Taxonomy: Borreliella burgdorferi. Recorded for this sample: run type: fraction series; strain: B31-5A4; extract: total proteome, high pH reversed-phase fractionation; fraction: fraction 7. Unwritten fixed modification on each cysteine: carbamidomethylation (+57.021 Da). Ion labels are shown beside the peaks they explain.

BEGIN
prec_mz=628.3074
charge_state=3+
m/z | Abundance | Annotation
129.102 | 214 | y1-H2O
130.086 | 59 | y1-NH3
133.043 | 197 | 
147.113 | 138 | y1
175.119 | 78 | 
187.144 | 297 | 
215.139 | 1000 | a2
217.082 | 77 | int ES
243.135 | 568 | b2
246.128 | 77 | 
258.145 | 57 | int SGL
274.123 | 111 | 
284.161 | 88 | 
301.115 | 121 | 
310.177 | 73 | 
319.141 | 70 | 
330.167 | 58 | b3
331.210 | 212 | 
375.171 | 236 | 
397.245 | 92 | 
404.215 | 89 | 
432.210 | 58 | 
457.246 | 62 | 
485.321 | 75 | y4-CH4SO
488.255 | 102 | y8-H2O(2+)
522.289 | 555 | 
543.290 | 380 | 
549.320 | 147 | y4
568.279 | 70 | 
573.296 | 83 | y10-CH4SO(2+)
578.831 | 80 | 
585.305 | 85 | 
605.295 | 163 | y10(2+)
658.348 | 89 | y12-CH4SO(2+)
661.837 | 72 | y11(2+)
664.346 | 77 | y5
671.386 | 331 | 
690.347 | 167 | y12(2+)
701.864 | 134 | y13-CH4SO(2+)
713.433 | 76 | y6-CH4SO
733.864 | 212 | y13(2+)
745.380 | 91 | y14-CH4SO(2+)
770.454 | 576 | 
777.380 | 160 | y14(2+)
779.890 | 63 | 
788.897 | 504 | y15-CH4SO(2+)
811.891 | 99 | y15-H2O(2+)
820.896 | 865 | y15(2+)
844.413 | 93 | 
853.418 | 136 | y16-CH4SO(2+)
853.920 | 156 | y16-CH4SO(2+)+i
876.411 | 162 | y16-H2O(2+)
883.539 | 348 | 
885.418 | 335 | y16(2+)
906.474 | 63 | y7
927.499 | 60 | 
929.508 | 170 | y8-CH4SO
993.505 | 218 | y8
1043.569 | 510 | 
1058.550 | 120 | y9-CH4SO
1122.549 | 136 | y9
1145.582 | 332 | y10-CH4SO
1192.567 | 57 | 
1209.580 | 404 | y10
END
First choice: IESSSGLSESEIDRM[Oxidation]VK - 99%
Formula: C76H131N21O32S | Calculated mass: 1881.8990 Da | Bond coverage: 13 of 16 | Precursor neutral mass: 1881.900 Da